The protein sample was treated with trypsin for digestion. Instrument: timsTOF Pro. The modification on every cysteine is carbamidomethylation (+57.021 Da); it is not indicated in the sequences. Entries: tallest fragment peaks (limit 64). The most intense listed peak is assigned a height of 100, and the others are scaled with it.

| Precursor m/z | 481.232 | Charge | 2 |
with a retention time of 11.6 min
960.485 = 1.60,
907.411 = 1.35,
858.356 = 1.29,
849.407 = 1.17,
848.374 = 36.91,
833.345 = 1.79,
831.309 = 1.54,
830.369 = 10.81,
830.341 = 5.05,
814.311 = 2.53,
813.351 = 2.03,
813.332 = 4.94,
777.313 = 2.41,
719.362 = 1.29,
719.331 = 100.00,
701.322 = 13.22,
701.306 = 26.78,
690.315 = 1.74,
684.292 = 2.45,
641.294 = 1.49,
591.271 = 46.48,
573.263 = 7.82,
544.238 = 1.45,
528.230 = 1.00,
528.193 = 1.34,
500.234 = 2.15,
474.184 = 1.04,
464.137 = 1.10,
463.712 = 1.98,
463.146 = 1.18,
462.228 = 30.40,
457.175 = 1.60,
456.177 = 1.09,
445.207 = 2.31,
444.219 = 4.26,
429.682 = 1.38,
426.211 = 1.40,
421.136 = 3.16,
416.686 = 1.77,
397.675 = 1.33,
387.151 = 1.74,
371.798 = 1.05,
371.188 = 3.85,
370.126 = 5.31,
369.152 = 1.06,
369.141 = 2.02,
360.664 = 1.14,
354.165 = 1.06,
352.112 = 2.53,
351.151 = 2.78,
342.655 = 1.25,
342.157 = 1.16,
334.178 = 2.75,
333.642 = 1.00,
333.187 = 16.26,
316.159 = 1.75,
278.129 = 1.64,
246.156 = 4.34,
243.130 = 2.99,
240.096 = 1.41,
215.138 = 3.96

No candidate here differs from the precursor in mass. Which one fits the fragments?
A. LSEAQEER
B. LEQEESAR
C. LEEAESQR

Which one? B, LEQEESAR. The b and y ion matches total 1 for A, 9 for B and 3 for C.

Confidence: confident, 99%
Fragment annotation: 246.156: y2, 333.187: y3, 462.228: y4, 591.271: y5, 719.331: y6, 848.374: y7, 243.130: b2, 371.188: b3, 500.234: b4, 316.159: y3-NH3, 444.219: y4-H2O, 445.207: y4-NH3, 573.263: y5-H2O, 701.322: y6-H2O, 830.369: y7-H2O, 354.165: b3-NH3, 215.138: a2, 369.141: EQE-H2O internal, 387.151: EQE internal, 474.184: QEES internal